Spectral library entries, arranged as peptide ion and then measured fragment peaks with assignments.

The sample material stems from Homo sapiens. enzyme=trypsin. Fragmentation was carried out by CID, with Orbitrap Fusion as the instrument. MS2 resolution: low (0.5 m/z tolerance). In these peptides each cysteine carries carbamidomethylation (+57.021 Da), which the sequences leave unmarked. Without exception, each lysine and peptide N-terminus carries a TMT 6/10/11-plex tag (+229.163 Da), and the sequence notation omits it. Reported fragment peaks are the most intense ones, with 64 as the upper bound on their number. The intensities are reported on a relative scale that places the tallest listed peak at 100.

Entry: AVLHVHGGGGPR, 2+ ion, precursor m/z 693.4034
x = 230.1 rel_int = 19.80
x = 273.2 rel_int = 7.75 annotation = a(1)
x = 301.2 rel_int = 40.77 annotation = b(1)
x = 350.3 rel_int = 4.36
x = 372.0 rel_int = 12.47
x = 400.2 rel_int = 79.44 annotation = b(2)
x = 443.2 rel_int = 11.63 annotation = y(5)
x = 485.3 rel_int = 8.17 annotation = a(3)
x = 500.2 rel_int = 37.26 annotation = y(6)
x = 501.1 rel_int = 7.96 annotation = y(6) 13C
x = 513.3 rel_int = 96.73 annotation = b(3)
x = 529.1 rel_int = 5.54
x = 543.3 rel_int = 4.60 annotation = y(11) 2+
x = 557.8 rel_int = 11.82 annotation = b(10) 2+
x = 615.0 rel_int = 62.65
x = 616.0 rel_int = 20.48
x = 620.3 rel_int = 4.86 annotation = y(7)-NH3
x = 622.3 rel_int = 16.42 annotation = a(4)
x = 637.3 rel_int = 97.17 annotation = y(7)
x = 638.3 rel_int = 7.82 annotation = y(7) 13C
x = 641.4 rel_int = 4.35
x = 650.4 rel_int = 75.24 annotation = b(4)
x = 651.2 rel_int = 4.87 annotation = b(4) 13C
x = 652.4 rel_int = 5.42
x = 662.5 rel_int = 9.74
x = 663.5 rel_int = 57.47
x = 669.5 rel_int = 6.56
x = 670.3 rel_int = 7.22
x = 675.3 rel_int = 17.02
x = 676.1 rel_int = 5.22
x = 684.5 rel_int = 46.78 annotation = precursor-H2O 2+
x = 685.2 rel_int = 11.66 annotation = precursor-NH3 2+
x = 707.3 rel_int = 5.36
x = 709.1 rel_int = 5.61
x = 713.0 rel_int = 18.01
x = 736.4 rel_int = 61.43 annotation = y(8)
x = 744.6 rel_int = 7.23
x = 749.4 rel_int = 57.86 annotation = b(5)
x = 750.4 rel_int = 6.42 annotation = b(5) 13C
x = 765.0 rel_int = 12.11
x = 765.8 rel_int = 5.34
x = 829.7 rel_int = 75.10
x = 858.5 rel_int = 10.45 annotation = a(6)
x = 873.4 rel_int = 100.00 annotation = y(9)
x = 874.3 rel_int = 13.56 annotation = y(9) 13C
x = 886.5 rel_int = 37.92 annotation = b(6)
x = 887.4 rel_int = 5.65 annotation = b(6) 13C
x = 907.4 rel_int = 4.40
x = 911.3 rel_int = 4.24
x = 943.6 rel_int = 6.34 annotation = b(7)
x = 986.5 rel_int = 97.31 annotation = y(10)
x = 987.4 rel_int = 6.77 annotation = y(10) 13C
x = 1000.6 rel_int = 7.34 annotation = b(8)
x = 1085.6 rel_int = 55.81 annotation = y(11)
x = 1086.6 rel_int = 4.32
x = 1114.7 rel_int = 16.55 annotation = b(10)
x = 1156.6 rel_int = 20.18
x = 1213.6 rel_int = 4.43
x = 1228.6 rel_int = 29.00
x = 1229.6 rel_int = 31.86
x = 1230.7 rel_int = 34.30
x = 1231.7 rel_int = 30.32
x = 1232.7 rel_int = 6.52
x = 1337.3 rel_int = 5.38
Estimated probability: 99%

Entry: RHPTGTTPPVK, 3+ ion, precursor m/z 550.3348
x = 230.1 rel_int = 10.91
x = 286.6 rel_int = 14.37
x = 335.3 rel_int = 86.08 annotation = y(4) 2+
x = 344.0 rel_int = 8.23
x = 376.2 rel_int = 26.56 annotation = y(1)
x = 386.2 rel_int = 16.52 annotation = b(1)
x = 418.0 rel_int = 10.43
x = 431.2 rel_int = 6.62 annotation = b(6)-H2O 2+
x = 440.3 rel_int = 9.00 annotation = b(6) 2+
x = 449.1 rel_int = 8.99
x = 450.2 rel_int = 50.49
x = 459.5 rel_int = 8.97
x = 464.2 rel_int = 14.18
x = 468.6 rel_int = 24.08
x = 472.3 rel_int = 11.15
x = 473.3 rel_int = 12.94
x = 475.1 rel_int = 8.24 annotation = y(2)
x = 476.6 rel_int = 17.03
x = 481.7 rel_int = 36.18 annotation = b(7)-H2O 2+
x = 490.8 rel_int = 71.09 annotation = b(7) 2+
x = 501.1 rel_int = 7.88
x = 506.4 rel_int = 11.22 annotation = b(2)-NH3 or y(8)-H2O 2+
x = 515.0 rel_int = 8.49
x = 517.4 rel_int = 21.63
x = 518.4 rel_int = 18.86
x = 520.2 rel_int = 15.70
x = 527.6 rel_int = 10.15
x = 528.4 rel_int = 7.97
x = 529.9 rel_int = 32.52
x = 532.2 rel_int = 31.42
x = 533.0 rel_int = 16.80
x = 535.7 rel_int = 100.00
x = 538.5 rel_int = 18.60
x = 539.6 rel_int = 94.34 annotation = b(8) 2+
x = 541.3 rel_int = 26.71
x = 542.0 rel_int = 19.63
x = 544.3 rel_int = 54.25 annotation = precursor-H2O 3+
x = 572.3 rel_int = 49.56 annotation = y(3)
x = 573.2 rel_int = 6.76 annotation = y(3) 13C
x = 581.9 rel_int = 7.10
x = 584.1 rel_int = 7.29
x = 588.1 rel_int = 8.35 annotation = b(9) 2+
x = 595.8 rel_int = 7.90
x = 599.6 rel_int = 7.03
x = 616.6 rel_int = 6.66
x = 623.3 rel_int = 7.84 annotation = y(10)-H2O 2+
x = 628.9 rel_int = 15.20
x = 632.7 rel_int = 7.62 annotation = y(10) 2+
x = 637.2 rel_int = 10.20 annotation = b(10) 2+
x = 648.0 rel_int = 10.04
x = 651.1 rel_int = 37.77
x = 652.4 rel_int = 7.56
x = 669.4 rel_int = 79.15 annotation = y(4)
x = 670.4 rel_int = 10.47 annotation = y(4) 13C
x = 681.9 rel_int = 6.58
x = 686.6 rel_int = 10.22
x = 710.2 rel_int = 6.78
x = 746.1 rel_int = 8.45
x = 747.1 rel_int = 39.31
x = 747.9 rel_int = 42.16
x = 936.4 rel_int = 7.14
x = 945.4 rel_int = 7.69
x = 962.4 rel_int = 18.73
x = 963.3 rel_int = 9.20
Estimated probability: 99%

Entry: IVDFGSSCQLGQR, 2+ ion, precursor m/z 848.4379
x = 315.2 rel_int = 8.19 annotation = a(1)
x = 343.2 rel_int = 9.88 annotation = b(1)
x = 442.3 rel_int = 10.00 annotation = b(2)
x = 473.2 rel_int = 4.85 annotation = y(4)
x = 557.3 rel_int = 69.53 annotation = b(3)
x = 558.2 rel_int = 36.21
x = 565.1 rel_int = 5.22
x = 704.4 rel_int = 10.67 annotation = b(4)
x = 705.3 rel_int = 7.05
x = 724.9 rel_int = 9.20
x = 761.3 rel_int = 5.09
x = 762.3 rel_int = 5.71
x = 794.7 rel_int = 4.87
x = 803.3 rel_int = 5.70
x = 805.2 rel_int = 7.19
x = 815.1 rel_int = 5.46
x = 816.7 rel_int = 12.83
x = 817.6 rel_int = 5.80
x = 821.7 rel_int = 8.04
x = 827.1 rel_int = 9.25
x = 830.2 rel_int = 6.59
x = 831.0 rel_int = 25.32
x = 833.1 rel_int = 5.40
x = 833.8 rel_int = 5.56
x = 837.2 rel_int = 4.87
x = 840.0 rel_int = 30.66
x = 841.1 rel_int = 6.68
x = 881.9 rel_int = 6.52
x = 884.0 rel_int = 4.18
x = 910.2 rel_int = 7.56
x = 917.5 rel_int = 6.77
x = 930.6 rel_int = 5.18
x = 969.6 rel_int = 5.21
x = 992.4 rel_int = 10.96 annotation = y(9)
x = 993.4 rel_int = 15.28
x = 996.6 rel_int = 5.41
x = 997.4 rel_int = 5.27
x = 1036.9 rel_int = 4.42
x = 1084.4 rel_int = 5.39
x = 1089.5 rel_int = 5.13
x = 1109.6 rel_int = 4.77
x = 1122.1 rel_int = 7.17
x = 1132.1 rel_int = 9.78
x = 1132.9 rel_int = 6.73
x = 1139.4 rel_int = 46.90 annotation = y(10)
x = 1140.4 rel_int = 100.00
x = 1141.3 rel_int = 11.87
x = 1179.5 rel_int = 7.18
x = 1180.6 rel_int = 9.99
x = 1224.5 rel_int = 6.94
x = 1254.6 rel_int = 8.03 annotation = y(11)
x = 1255.5 rel_int = 30.88
x = 1336.7 rel_int = 4.58 annotation = b(10)
x = 1337.6 rel_int = 9.20
x = 1353.5 rel_int = 10.44 annotation = y(12)
x = 1354.6 rel_int = 52.05
x = 1355.4 rel_int = 6.01
x = 1368.6 rel_int = 5.91
x = 1521.7 rel_int = 4.21 annotation = b(12)
x = 1522.7 rel_int = 10.40
x = 1539.7 rel_int = 12.21
x = 1540.7 rel_int = 14.70
x = 1541.7 rel_int = 16.91
x = 1542.7 rel_int = 17.54
Estimated probability: 99%

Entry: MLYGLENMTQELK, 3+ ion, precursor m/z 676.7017
x = 230.2 rel_int = 2.27
x = 373.8 rel_int = 2.86 annotation = y(4) 2+
x = 376.2 rel_int = 48.41 annotation = y(1)
x = 377.2 rel_int = 9.78 annotation = y(1) 13C
x = 415.7 rel_int = 2.64
x = 424.3 rel_int = 4.68 annotation = y(5) 2+
x = 471.4 rel_int = 1.99 annotation = y(2)-H2O
x = 489.3 rel_int = 23.44 annotation = y(2)
x = 490.3 rel_int = 13.23
x = 526.0 rel_int = 6.53
x = 536.3 rel_int = 3.29
x = 546.8 rel_int = 2.54 annotation = y(7) 2+
x = 573.8 rel_int = 2.22
x = 577.7 rel_int = 2.49
x = 587.7 rel_int = 2.78
x = 591.5 rel_int = 17.61 annotation = b(8) 2+
x = 592.4 rel_int = 3.54
x = 609.4 rel_int = 6.16 annotation = a(3)
x = 618.3 rel_int = 12.79 annotation = y(3)
x = 619.3 rel_int = 5.77
x = 622.1 rel_int = 2.13
x = 633.0 rel_int = 8.16 annotation = b(9)-H2O 2+
x = 633.8 rel_int = 4.10
x = 637.3 rel_int = 2.55 annotation = b(3)
x = 642.1 rel_int = 20.59 annotation = b(9) 2+
x = 642.8 rel_int = 3.89
x = 665.1 rel_int = 13.07
x = 665.8 rel_int = 11.21
x = 671.0 rel_int = 29.22 annotation = precursor-H2O 3+
x = 688.6 rel_int = 2.26
x = 697.3 rel_int = 10.16 annotation = b(10)-H2O 2+ or b(10)-NH3 2+
x = 699.5 rel_int = 3.04
x = 706.0 rel_int = 9.00 annotation = b(10) 2+
x = 706.9 rel_int = 2.02
x = 720.4 rel_int = 2.68
x = 728.4 rel_int = 2.03 annotation = y(4)-H2O
x = 746.4 rel_int = 10.66 annotation = y(4)
x = 747.4 rel_int = 8.86
x = 761.6 rel_int = 5.22
x = 762.4 rel_int = 5.15
x = 770.6 rel_int = 100.00 annotation = b(11) 2+
x = 771.3 rel_int = 22.02
x = 771.9 rel_int = 3.15
x = 777.0 rel_int = 2.28
x = 778.9 rel_int = 2.92
x = 807.3 rel_int = 2.86 annotation = b(5)
x = 808.4 rel_int = 2.91
x = 813.2 rel_int = 3.85
x = 818.5 rel_int = 2.91
x = 827.2 rel_int = 63.48 annotation = b(12) 2+
x = 827.9 rel_int = 21.33
x = 829.4 rel_int = 2.18 annotation = y(5)-H2O
x = 830.4 rel_int = 1.99
x = 847.5 rel_int = 7.56 annotation = y(5)
x = 848.4 rel_int = 3.53 annotation = y(5) 13C
x = 936.5 rel_int = 2.68 annotation = b(6)
x = 937.5 rel_int = 3.97
x = 1050.5 rel_int = 3.90 annotation = b(7)
x = 1051.5 rel_int = 2.55 annotation = b(7) 13C
x = 1181.5 rel_int = 4.35 annotation = b(8)
x = 1182.5 rel_int = 5.39
x = 1183.6 rel_int = 2.54
x = 1282.6 rel_int = 2.88 annotation = b(9)
x = 1283.5 rel_int = 3.62
Estimated probability: 99%